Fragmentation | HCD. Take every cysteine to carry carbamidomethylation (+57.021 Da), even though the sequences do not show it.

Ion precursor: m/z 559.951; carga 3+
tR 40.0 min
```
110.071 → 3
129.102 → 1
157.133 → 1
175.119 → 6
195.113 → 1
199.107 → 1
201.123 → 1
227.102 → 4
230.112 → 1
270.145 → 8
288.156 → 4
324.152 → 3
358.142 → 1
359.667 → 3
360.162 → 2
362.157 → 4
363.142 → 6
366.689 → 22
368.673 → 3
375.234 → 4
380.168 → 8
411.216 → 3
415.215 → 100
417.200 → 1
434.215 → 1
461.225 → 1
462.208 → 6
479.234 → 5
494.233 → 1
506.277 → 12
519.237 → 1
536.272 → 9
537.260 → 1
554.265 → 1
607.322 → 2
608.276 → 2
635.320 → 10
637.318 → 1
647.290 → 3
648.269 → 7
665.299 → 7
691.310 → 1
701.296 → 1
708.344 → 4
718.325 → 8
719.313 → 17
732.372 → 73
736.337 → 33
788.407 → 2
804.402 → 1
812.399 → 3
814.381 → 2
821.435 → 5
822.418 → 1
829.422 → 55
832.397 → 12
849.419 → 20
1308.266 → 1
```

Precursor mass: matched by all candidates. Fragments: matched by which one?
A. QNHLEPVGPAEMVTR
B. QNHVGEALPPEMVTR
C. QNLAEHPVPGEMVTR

Answer: B, QNHVGEALPPEMVTR.

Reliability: confident, 99%
Peak labels:
  415.22 y7 2+
  732.37 y6
  829.42 y7
  736.34 b7
  366.69 y6 2+
  849.42 b8
  719.31 b7-NH3
  832.40 b8-NH3
  506.28 y4
  635.32 y5
  380.17 b3
  718.33 b7-H2O
  648.27 b6-NH3
  665.30 b6
  462.21 b4-NH3
  363.14 b3-NH3
  175.12 y1
  479.23 b4
  708.34 a7
  227.10 PE internal
  375.23 y3
  362.16 b3-H2O
  110.07 immonium H
  647.29 b6-H2O
  359.67 b7-H2O 2+
  812.40 y7-NH3
  324.15 b6-H2O 2+
  368.67 b7 2+
  360.16 b7-NH3 2+
  461.23 b4-H2O
  554.27 PPEMV internal
  201.12 VT internal
  199.11 PE-CO internal
  358.14 PEM internal
  519.24 b5-NH3
  195.11 PP internal